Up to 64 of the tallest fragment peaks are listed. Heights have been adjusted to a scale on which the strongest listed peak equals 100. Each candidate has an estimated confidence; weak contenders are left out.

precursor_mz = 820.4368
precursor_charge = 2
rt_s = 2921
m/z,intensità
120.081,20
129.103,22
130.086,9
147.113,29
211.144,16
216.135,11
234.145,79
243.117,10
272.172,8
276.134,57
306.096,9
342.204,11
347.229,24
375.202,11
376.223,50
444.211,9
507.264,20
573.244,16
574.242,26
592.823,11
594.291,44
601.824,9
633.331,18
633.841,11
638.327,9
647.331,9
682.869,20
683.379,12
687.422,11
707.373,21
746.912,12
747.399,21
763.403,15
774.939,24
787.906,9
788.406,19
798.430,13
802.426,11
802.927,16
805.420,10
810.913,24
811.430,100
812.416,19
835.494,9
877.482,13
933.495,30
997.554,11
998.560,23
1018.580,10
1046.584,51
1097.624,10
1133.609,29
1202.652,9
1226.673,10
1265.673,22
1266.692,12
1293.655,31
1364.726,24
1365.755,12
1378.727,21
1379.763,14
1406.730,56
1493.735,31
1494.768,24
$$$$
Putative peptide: FQVTMRGLLSC[+57.0215]LSK (high, 99%)
Formula: C71H122N20O20S2; Theoretical neutral mass: 1638.8586 Da; Precursor error: +0.3 ppm; Bond coverage: 10 of 13; Residues whose order the peaks leave open: T4-R6, G7-L8
Assignments: y1 at 147.113 | y2 at 234.145 | y3 at 347.229 | y4 at 507.264 | y5 at 594.291 | y6 at 707.373 | y8 at 877.482 | y11 at 1265.673 | y11^2+ at 633.331 | y12 at 1364.726 | y12^2+ at 682.869 | y13^2+ at 746.912 | b2 at 276.134 | b3 at 375.202 | b6 at 763.403 | b8 at 933.495 | b9 at 1046.584 | b10 at 1133.609 | b11 at 1293.655 | b11^2+ at 647.331 | b12 at 1406.730 | b13 at 1493.735 | y1-H2O at 129.103 | y1-NH3 at 130.086 | y2-H2O at 216.135 | b11-H2O^2+ at 638.327 | a9 at 1018.580 | a12 at 1378.727 | precursor-H2O^2+ at 811.430 | Imm-F at 120.081

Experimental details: Recorded for this sample: run type: standard. Dissociation method: HCD. Origin: chemical peptide synthesis.